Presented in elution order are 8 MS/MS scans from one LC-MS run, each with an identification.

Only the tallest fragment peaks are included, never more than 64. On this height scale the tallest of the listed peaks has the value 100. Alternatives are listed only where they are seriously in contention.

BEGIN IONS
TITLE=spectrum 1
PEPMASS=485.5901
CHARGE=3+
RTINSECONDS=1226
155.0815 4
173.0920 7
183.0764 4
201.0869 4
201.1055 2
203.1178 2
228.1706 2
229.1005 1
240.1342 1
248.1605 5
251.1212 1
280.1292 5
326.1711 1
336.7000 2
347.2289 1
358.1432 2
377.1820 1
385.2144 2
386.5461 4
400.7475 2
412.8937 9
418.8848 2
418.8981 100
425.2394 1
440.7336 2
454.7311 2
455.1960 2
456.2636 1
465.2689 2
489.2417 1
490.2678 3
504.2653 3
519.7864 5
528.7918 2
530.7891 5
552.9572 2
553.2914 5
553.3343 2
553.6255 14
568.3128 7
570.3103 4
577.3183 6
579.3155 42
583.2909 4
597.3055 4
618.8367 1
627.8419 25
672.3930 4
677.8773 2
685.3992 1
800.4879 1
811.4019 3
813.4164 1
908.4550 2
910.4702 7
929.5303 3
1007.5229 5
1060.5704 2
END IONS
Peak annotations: 248.1605 y2 +KT, 347.2289 y3 +V, 672.3930 y6 +PEV, 336.7000 y6(2+), 800.4879 y7 +K, 400.7475 y7(2+), 929.5303 y8 +E, 465.2689 y8(2+), 1060.5704 y9 +M, 530.7891 y9(2+), 579.3155 y10(2+) +P, 386.5461 y10(3+), 627.8419 y11(2+) +P, 418.8981 y11(3+), 201.0869 b2 +EA, 456.2636 y8-H2O(2+), 570.3103 y10-H2O(2+), 618.8367 y11-H2O(2+), 183.0764 b2-H2O, 280.1292 b3-H2O, 377.1820 b4-H2O, 173.0920 a2, 326.1711 internal PEV, 358.1432 internal PME, 425.2394 internal PEVV, 455.1960 internal PPME, 553.3343 internal PEVVK, 583.2909 internal PPMEK
ID: EAPPMEKPEVVKT
Conf.: secure
Bond coverage: 8 of 12 | Termini: one end was not made by the enzyme

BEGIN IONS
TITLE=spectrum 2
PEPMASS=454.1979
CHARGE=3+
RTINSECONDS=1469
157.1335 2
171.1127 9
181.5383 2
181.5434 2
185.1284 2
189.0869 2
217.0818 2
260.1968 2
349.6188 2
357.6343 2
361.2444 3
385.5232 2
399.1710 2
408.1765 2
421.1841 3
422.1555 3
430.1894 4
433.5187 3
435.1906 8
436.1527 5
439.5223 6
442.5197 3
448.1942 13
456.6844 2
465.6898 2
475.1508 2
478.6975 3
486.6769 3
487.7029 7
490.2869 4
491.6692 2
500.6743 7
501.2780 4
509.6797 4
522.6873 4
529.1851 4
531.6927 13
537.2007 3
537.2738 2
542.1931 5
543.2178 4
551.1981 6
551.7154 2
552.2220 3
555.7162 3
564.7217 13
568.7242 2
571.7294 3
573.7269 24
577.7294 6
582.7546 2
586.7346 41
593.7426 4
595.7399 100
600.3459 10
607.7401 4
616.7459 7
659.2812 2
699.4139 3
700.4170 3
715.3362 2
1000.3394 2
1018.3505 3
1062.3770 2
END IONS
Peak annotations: 260.1968 y2 +LK, 361.2444 y3 +T, 490.2869 y4 +E, 430.1894 y7(2+) +TTE(ca), 487.7029 y8(2+) +D, 552.2220 y9(2+) +E, 595.7399 y10(2+) +S, 435.1906 y11(3+) +L, 171.1127 b2 +GL, 1000.3394 b9, 421.1841 y7-H2O(2+), 478.6975 y8-H2O(2+), 543.2178 y9-H2O(2+), 586.7346 y10-H2O(2+), 448.1942 prec-H2O(3+), 189.0869 internal SE-CO, 217.0818 internal SE
ID: GLSEDTTEETLK plus a calcium ion in place of two protons (+37.947 Da), site not determined
Conf.: probable

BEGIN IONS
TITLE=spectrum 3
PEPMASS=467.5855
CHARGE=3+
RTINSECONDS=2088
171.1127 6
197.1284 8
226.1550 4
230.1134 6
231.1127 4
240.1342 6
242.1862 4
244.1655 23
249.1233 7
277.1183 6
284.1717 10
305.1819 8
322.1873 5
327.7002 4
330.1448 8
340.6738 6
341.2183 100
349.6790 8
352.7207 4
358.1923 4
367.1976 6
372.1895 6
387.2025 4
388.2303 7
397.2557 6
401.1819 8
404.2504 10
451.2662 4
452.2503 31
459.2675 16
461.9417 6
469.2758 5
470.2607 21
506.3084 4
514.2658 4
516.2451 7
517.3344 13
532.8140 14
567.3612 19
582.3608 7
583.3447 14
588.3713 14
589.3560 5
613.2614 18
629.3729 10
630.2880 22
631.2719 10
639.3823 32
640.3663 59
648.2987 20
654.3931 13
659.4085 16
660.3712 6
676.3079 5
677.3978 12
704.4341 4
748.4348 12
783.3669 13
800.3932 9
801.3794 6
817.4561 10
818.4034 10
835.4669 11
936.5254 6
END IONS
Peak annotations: 244.1655 y2 +PK, 341.2183 y3 +P, 171.1127 y3(2+), 470.2607 y4 +Q(deam), 583.3447 y5 +I, 640.3663 y6 +G, 648.2987 b5, 818.4034 b7 +LG, 226.1550 y2-H2O, 452.2503 y4-H2O, 240.1342 b2-H2O, 387.2025 b3-H2O, 516.2451 b4-H2O, 630.2880 b5-H2O, 631.2719 b5-NH3, 372.1895 b6-H2O(2+), 800.3932 b7-H2O, 801.3794 b7-NH3, 249.1233 internal FE-CO, 277.1183 internal FE
ID: EKFENLGIQ(deam)PPK
Conf.: probable
Bond coverage: 6 of 11

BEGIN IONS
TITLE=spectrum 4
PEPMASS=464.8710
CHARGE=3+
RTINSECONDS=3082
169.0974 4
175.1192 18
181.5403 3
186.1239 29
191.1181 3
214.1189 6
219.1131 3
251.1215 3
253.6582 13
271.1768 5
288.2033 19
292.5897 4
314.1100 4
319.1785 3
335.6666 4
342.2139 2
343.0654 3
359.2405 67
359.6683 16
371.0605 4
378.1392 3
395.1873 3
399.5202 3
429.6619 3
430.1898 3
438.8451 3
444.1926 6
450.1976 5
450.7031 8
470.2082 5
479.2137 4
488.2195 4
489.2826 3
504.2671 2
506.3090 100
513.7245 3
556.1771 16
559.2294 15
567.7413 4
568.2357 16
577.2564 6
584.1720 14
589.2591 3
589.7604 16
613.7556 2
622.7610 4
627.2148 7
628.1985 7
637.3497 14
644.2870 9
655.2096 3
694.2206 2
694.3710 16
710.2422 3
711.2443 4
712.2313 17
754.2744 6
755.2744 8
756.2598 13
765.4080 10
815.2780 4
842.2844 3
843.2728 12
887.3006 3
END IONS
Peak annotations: 175.1192 y1 +R, 288.2033 y2 +I, 359.2405 y3 +A, 506.3090 y4 +F, 253.6582 y4(2+), 637.3497 y5 +M, 319.1785 y5(2+), 694.3710 y6 +G, 765.4080 y7 +A, 214.1189 b2 +NV, 628.1985 b5 +C(cam)TE(al), 756.2598 b7 +AG, 887.3006 b8 +M, 271.1768 y2-NH3, 342.2139 y3-NH3, 489.2826 y4-NH3, 450.7031 y8-H2O(2+), 186.1239 a2, 191.1181 internal FA-CO, 219.1131 internal FA
ID: NVC(cam)TEAGMFAIR and an aluminium ion in place of three protons (+23.958 Da), position not fixed by the fragments
Conf.: probable

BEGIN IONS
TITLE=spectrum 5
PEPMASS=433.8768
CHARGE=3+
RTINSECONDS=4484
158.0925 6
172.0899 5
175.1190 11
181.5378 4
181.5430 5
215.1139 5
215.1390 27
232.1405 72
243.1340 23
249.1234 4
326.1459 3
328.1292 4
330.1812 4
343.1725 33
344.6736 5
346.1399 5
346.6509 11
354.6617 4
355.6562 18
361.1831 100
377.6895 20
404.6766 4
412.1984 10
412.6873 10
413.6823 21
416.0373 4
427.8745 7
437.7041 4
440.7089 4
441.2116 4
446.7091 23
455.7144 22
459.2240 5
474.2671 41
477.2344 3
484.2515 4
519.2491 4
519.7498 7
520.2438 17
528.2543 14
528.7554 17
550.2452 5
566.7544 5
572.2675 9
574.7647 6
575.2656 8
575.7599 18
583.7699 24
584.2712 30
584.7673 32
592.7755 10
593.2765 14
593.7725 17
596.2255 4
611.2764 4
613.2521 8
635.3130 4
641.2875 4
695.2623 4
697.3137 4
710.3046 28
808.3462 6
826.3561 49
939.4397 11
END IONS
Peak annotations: 175.1190 y1 +R, 232.1405 y2 +G, 361.1831 y3 +E, 474.2671 y4 +L, 613.2521 y5 +D(al), 710.3046 y6 +P, 355.6562 y6(2+), 412.1984 y7(2+) +L, 455.7144 y8(2+) +S, 593.7725 y10(2+) +EF, 243.1340 b2 +IE, 477.2344 b4 +FS, 826.3561 b7 +LPD(al), 939.4397 b8 +L, 158.0925 y1-NH3, 215.1139 y2-NH3, 343.1725 y3-H2O, 172.0899 y3-H2O(2+), 596.2255 y5-NH3, 346.6509 y6-H2O(2+), 446.7091 y8-H2O(2+), 520.2438 y9-H2O(2+), 584.7673 y10-H2O(2+), 459.2240 b4-H2O, 808.3462 b7-H2O, 215.1390 a2, 427.8745 prec-H2O(3+)
ID: IEFSLPDLEGR plus an aluminium ion in place of three protons (+23.958 Da), site not determined
Conf.: probable

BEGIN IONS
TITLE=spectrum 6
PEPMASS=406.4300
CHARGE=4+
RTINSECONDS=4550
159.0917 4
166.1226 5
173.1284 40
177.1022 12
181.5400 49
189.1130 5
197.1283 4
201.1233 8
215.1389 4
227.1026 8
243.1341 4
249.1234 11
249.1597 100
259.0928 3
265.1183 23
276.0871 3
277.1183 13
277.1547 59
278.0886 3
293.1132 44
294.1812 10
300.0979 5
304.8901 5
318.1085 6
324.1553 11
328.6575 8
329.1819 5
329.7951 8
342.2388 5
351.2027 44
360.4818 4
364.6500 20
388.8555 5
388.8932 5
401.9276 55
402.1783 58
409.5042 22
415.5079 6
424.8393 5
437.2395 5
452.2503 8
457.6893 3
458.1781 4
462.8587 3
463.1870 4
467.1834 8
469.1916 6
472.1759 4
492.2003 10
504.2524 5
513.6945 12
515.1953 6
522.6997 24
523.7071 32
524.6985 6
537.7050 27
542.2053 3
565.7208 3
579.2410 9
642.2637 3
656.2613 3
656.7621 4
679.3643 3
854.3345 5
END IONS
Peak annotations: 294.1812 y2 +FK, 351.2027 y3 +G, 452.2503 y4 +T, 524.6985 y8(2+), 201.1233 b2 +SI, 329.1819 b3 +Q, 277.1547 y2-NH3, 565.7208 y9-NH3(2+), 173.1284 a2, 401.9276 prec-H2O(4+), 159.0917 imm W, 402.1783 prec-H2O(4+) 13C
ID: SIQFVDWC(cam)PTGFK plus a calcium ion in place of two protons (+37.947 Da), site not determined
Conf.: probable

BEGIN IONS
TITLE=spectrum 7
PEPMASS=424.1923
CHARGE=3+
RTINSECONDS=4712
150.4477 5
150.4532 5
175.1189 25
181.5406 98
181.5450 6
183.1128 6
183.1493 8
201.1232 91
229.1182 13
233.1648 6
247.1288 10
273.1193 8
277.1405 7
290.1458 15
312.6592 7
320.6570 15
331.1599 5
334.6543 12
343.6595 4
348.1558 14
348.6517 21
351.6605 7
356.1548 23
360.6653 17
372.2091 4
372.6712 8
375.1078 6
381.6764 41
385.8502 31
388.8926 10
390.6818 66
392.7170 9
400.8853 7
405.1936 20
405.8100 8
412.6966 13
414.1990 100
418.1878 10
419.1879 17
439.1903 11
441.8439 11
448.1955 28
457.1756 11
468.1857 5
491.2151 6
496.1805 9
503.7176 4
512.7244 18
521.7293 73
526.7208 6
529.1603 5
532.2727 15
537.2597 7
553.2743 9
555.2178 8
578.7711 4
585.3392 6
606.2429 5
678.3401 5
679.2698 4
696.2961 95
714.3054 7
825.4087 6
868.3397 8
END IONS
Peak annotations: 175.1189 y1 +R, 290.1458 y2 +D, 419.1879 y3 +E, 532.2727 y4 +I, 448.1955 y7(2+) +D(ca)PI, 521.7293 y8(2+) +F, 348.1558 y8(3+), 385.8502 y9(3+) +L, 229.1182 b2 +DL, 529.1603 b4 +FD(ca), 273.1193 y2-NH3, 439.1903 y7-H2O(2+), 512.7244 y8-H2O(2+), 201.1232 a2, 418.1878 prec-H2O(3+)
ID: DLFDPIIEDR with a calcium ion in place of two protons (+37.947 Da) (unlocalised)
Conf.: probable

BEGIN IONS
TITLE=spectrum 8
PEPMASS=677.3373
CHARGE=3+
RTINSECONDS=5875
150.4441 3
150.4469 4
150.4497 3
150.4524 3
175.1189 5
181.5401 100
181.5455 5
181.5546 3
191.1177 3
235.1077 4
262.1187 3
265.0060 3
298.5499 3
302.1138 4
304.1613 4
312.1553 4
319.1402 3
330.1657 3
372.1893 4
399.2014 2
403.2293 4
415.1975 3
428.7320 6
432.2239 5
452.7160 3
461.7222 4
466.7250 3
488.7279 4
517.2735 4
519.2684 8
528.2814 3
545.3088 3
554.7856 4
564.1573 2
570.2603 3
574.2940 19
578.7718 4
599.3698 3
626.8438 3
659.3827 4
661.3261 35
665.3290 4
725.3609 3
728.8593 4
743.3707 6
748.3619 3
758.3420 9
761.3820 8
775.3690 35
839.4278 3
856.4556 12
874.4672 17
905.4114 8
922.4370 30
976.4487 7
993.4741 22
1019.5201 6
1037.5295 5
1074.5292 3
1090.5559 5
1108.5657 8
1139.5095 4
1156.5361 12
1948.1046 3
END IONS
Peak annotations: 175.1189 y1 +R, 304.1613 y2 +E, 403.2293 y3 +V, 517.2735 y4 +N, 574.2940 y5 +G, 661.3261 y6 +S, 775.3690 y7 +N, 922.4370 y8 +F, 461.7222 y8(2+), 993.4741 y9 +A, 1156.5361 y10 +Y, 578.7718 y10(2+), 319.1402 b2 +QW(kyn), 432.2239 b3 +L, 545.3088 b4 +I, 761.3820 b6 +DT, 874.4672 b7 +L, 1037.5295 b8 +Y, 1108.5657 b9 +A, 758.3420 y7-NH3, 905.4114 y8-NH3, 452.7160 y8-H2O(2+), 976.4487 y9-NH3, 488.7279 y9-NH3(2+), 1139.5095 y10-NH3, 570.2603 y10-NH3(2+), 302.1138 b2-NH3, 415.1975 b3-NH3, 528.2814 b4-NH3, 743.3707 b6-H2O, 856.4556 b7-H2O, 1019.5201 b8-H2O, 1090.5559 b9-H2O, 235.1077 internal YA, 262.1187 internal FN, 312.1553 internal IDT-H2O, 330.1657 internal IDT
ID: QW(kyn)LIDTLYAFNSGNVER
Conf.: probable
Bond coverage: 14 of 16

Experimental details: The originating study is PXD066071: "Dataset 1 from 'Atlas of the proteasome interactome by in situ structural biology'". The specimen is from Homo sapiens. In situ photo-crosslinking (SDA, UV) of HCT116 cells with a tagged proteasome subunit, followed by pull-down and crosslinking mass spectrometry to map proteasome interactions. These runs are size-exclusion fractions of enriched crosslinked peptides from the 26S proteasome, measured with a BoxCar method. Cells crosslinked with SDA and UV, streptavidin pull-down, TEV elution, digestion; peptides fractionated by size exclusion (Superdex 30) then SCX; Orbitrap Eclipse, BoxCar acquisition, optional FAIMS. Sample conditions: treatment: in situ SDA crosslinking with UV; fraction: SEC fraction 10. The digestion used trypsin. Spectra were acquired on Orbitrap Eclipse.